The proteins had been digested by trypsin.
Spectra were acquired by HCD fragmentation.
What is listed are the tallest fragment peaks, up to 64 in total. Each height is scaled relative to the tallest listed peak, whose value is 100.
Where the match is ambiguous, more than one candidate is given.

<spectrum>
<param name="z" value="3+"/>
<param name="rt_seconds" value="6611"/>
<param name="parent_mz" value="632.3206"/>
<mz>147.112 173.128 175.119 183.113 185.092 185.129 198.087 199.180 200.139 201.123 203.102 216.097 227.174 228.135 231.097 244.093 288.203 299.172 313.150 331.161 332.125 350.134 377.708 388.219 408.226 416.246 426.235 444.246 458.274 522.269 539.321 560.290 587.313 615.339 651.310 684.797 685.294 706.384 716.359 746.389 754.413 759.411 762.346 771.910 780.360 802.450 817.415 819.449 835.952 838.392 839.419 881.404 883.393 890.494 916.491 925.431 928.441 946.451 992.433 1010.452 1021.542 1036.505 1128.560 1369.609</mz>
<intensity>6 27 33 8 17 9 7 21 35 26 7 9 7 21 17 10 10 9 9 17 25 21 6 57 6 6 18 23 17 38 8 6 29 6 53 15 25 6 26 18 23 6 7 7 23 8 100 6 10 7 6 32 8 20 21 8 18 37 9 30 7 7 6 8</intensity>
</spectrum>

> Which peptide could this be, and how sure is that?
IGTTAIQSIETEESM(+15.99)IR (prob. 0.99)

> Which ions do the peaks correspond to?
- 175.119: y1
- 288.203: y2
- 522.269: y4
- 651.310: y5
- 780.360: y6
- 881.404: y7
- 1010.452: y8
- 444.246: b5
- 458.274: y4-CH4SO
- 587.313: y5-CH4SO
- 716.359: y6-CH4SO
- 762.346: y6-H2O
- 946.451: y8-CH4SO
- 992.433: y8-H2O
- 426.235: b5-H2O
- 539.321: b6-H2O
- 754.413: b8-H2O
- 331.161: internal-GTTA

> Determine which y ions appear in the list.
y1, y2, y4, y5, y6, y7 and y8.

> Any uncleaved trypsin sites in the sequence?
None were missed.

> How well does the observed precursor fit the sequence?
Calculated m/z 632.3191 implies an error of +2.4 ppm.

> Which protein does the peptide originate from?
Protein-tyrosine phosphatase 2 (Bd1204, Q6MNP0, Bdellovibrio bacteriovorus), residues 148 to 164.